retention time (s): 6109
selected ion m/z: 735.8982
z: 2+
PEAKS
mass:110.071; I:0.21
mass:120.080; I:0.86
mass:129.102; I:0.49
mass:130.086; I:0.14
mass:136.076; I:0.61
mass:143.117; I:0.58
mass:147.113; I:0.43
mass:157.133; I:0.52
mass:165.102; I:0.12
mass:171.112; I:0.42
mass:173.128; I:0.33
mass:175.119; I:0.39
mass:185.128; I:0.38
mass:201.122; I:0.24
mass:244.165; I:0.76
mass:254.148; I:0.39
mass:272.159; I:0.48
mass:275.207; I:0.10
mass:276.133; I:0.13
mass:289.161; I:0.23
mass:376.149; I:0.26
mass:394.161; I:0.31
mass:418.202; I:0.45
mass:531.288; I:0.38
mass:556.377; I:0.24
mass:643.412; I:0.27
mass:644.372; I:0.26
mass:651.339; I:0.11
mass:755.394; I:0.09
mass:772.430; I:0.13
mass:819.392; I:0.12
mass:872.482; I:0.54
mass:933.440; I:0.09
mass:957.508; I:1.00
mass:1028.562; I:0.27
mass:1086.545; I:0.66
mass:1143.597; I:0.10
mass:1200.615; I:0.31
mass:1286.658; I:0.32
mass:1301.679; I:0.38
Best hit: ALSLEGQQLIENR
Confidence: 99%
Other contenders: none close
Modified residues: none
Precursor mass error: -1.3 ppm
Bond coverage: 10 of 12
Protein match: Guanine nucleotide exchange factor DBS (Mcf2l, Q64096)
Protein's organism: Mus musculus
Measured neutral mass: 1469.782 Da
Order not shown by the fragments: A1-L2, G6-Q7
Explained peaks: [(157.133, "a(2)"), (173.128, "internal LS-CO"), (175.119, "y(1)"), (185.128, "b(2)"), (201.122, "internal LS"), (244.165, "a(3)"), (254.148, "b(3)-H2O"), (272.159, "b(3)"), (289.161, "y(2)"), (418.202, "y(3)"), (531.288, "y(4)"), (644.372, "y(5)"), (755.394, "y(6)-NH3"), (772.430, "y(6)"), (957.508, "y(8)"), (1086.545, "y(9)"), (1286.658, "y(11)")]

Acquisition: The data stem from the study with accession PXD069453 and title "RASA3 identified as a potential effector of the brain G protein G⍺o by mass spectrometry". This one is from Mus musculus. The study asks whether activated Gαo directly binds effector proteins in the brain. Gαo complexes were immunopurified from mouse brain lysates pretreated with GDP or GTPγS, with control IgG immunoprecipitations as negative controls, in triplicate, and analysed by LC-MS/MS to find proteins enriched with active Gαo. Sample conditions: material: whole brain lysate immunoprecipitate; treatment: anti-Gαo IP, GTPγS; dose: 100 µM nucleotide; extract: gel plug in-gel tryptic digest. Proteolysis: trypsin. Data were collected with HCD fragmentation on Q Exactive Plus.